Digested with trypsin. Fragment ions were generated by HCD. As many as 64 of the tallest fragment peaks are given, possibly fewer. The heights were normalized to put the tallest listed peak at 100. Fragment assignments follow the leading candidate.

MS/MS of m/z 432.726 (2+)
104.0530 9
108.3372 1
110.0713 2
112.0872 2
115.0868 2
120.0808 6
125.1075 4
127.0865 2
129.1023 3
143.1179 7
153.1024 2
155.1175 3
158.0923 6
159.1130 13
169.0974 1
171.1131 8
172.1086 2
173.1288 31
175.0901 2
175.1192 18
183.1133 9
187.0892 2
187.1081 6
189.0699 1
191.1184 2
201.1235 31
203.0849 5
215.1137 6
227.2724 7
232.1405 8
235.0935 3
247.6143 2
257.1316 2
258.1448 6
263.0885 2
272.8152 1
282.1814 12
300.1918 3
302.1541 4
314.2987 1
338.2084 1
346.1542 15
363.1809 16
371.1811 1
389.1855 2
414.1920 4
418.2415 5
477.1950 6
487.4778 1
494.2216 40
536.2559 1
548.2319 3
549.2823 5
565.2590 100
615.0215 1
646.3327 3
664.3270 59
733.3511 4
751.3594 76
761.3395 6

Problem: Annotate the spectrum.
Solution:
y1: 175.1192
y2: 232.1405
y3: 363.1809
y4: 494.2216
y4++: 247.6143
y5: 565.2590
y6: 664.3270
y7: 751.3594
b2: 201.1235
b3: 300.1918
y1-NH3: 158.0923
y2-NH3: 215.1137
y3-NH3: 346.1542
y4-NH3: 477.1950
y5-NH3: 548.2319
y7-H2O: 733.3511
b2-H2O: 183.1133
b3-H2O: 282.1814
a2: 173.1288
internal VA-CO: 143.1179
internal SV-CO: 159.1130
internal SV-H2O: 169.0974
internal VA: 171.1131
internal AM-CO: 175.0901
internal SV: 187.1081
internal MG: 189.0699
internal AM: 203.0849
internal MM-CO: 235.0935
internal SVA: 258.1448
internal MM: 263.0885
internal VAM: 302.1541
internal SVAM: 389.1855
imm. M: 104.0530
imm. R-NH3: 112.0872

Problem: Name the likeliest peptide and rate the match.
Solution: LSVAMMGR
Assignment confidence: very strong

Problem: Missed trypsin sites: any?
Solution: Missed cleavages: none.

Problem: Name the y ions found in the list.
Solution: y1, y2, y3, y4, y5, y6 and y7.

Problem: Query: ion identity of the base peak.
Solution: Ion y5 is the peak at m/z 565.2590: the last 5 residues (AMMGR), charge 1+.

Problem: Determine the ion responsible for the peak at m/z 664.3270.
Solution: m/z 664.3270: y6, the last 6 residues (VAMMGR), charge 1+.